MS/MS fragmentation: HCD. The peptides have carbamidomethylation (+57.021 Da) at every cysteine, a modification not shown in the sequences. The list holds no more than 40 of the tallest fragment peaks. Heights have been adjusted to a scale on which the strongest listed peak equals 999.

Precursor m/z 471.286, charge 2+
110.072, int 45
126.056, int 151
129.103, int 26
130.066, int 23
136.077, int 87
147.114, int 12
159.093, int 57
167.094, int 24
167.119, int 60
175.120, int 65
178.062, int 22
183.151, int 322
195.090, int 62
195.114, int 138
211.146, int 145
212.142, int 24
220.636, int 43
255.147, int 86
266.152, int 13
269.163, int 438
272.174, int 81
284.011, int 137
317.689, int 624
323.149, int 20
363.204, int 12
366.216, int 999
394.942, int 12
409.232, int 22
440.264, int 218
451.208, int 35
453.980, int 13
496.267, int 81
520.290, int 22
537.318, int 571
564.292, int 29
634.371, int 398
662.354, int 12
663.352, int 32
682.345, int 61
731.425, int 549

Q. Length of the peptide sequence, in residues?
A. Number of residues: 9.

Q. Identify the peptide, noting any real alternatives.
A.
  PLPPPPAPR, probability 99%

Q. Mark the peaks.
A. 175.120: y1 | 272.174: y2 | 440.264: y4 | 220.636: y4^2 | 537.318: y5 | 269.163: y5^2 | 634.371: y6 | 317.689: y6^2 | 731.425: y7 | 366.216: y7^2 | 211.146: b2 | 255.147: y2-NH3 | 520.290: y5-NH3 | 183.151: a2 | 167.119: PP-CO internal | 195.114: PP internal | 266.152: PPA internal | 363.204: PPPA internal

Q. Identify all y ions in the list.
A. y1, y2, y4, y5, y6 and y7.